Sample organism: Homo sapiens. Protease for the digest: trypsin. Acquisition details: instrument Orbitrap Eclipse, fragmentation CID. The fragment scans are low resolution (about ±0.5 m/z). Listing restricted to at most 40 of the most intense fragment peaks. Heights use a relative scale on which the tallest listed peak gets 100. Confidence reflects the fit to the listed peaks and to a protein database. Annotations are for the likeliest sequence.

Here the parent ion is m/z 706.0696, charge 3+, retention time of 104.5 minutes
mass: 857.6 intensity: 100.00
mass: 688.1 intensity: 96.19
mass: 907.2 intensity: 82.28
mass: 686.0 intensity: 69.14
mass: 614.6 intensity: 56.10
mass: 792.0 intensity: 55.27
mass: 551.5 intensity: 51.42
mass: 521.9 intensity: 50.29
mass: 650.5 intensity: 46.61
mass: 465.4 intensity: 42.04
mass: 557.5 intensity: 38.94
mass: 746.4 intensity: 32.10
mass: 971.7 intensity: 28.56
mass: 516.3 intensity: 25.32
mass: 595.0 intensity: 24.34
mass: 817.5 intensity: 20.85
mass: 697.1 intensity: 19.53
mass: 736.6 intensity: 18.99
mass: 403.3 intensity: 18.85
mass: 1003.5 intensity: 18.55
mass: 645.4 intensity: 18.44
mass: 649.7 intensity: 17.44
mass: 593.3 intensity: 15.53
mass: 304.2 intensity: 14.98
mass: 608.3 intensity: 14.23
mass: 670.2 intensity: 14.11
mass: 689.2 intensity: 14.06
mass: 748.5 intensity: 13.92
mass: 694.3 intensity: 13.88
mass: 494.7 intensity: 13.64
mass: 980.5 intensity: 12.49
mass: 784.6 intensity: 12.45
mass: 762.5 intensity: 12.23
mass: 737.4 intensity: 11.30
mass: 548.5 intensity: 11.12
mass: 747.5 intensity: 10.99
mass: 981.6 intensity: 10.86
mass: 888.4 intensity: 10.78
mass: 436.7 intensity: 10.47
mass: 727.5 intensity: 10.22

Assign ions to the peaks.
304.2 = y2; 403.3 = y3; 465.4 = b8^2; 516.3 = y4; 521.9 = b9^2; 548.5 = b10-18^2; 557.5 = b10^2; 645.4 = y5; 650.5 = b12^2; 686.0 = b13^2; 694.3 = y14^2; 727.5 = b14-18^2; 736.6 = b14^2; 746.4 = y6; 747.5 = y6+i; 792.0 = b15-18^2; 817.5 = y7; 857.6 = b16^2; 888.4 = y8; 907.2 = b17^2; 971.7 = b18^2; 1003.5 = y9

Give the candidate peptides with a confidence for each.
[TMTpro]-GALLAAAGLADAATEIVER
Confidence: 0.99